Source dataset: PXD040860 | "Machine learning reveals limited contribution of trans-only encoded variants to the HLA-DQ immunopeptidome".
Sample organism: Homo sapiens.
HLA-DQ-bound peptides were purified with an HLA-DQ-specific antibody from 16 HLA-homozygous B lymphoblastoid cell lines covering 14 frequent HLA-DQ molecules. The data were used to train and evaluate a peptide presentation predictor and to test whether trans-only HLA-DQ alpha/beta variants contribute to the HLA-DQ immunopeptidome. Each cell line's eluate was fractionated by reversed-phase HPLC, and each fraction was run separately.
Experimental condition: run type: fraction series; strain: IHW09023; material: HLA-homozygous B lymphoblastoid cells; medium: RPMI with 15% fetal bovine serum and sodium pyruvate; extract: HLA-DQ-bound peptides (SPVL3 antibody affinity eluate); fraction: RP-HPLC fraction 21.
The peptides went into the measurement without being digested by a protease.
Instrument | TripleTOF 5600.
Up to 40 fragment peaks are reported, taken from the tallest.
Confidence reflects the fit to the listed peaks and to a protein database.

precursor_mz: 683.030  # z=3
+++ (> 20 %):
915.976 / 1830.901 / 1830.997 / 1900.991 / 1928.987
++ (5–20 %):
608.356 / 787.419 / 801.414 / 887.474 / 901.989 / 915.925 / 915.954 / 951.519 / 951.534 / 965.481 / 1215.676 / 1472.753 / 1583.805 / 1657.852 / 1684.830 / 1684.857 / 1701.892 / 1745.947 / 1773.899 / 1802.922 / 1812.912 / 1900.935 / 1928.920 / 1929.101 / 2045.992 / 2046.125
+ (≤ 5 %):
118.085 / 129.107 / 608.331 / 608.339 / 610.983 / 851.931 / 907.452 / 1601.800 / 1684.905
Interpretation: IKVRWFRNDQEETAGVV
Confidence: fairly confident
Mods: none; Elemental formula: C91H143N27O27; Calculated mass: 2046.0647 Da; Explained intensity: 47%; Measured neutral mass: 2046.068 Da
Annotated peaks: 118.085 = y1, 608.339 = b9²⁺, 801.414 = b12²⁺, 851.931 = b13²⁺, 907.452 = b15-NH3²⁺, 915.976 = b15²⁺, 965.481 = b16²⁺, 1215.676 = b9, 1472.753 = b11, 1583.805 = b12-H2O, 1601.800 = b12, 1684.857 = b13-H2O, 1773.899 = b14, 1802.922 = a15, 1812.912 = b15-H2O, 1830.901 = b15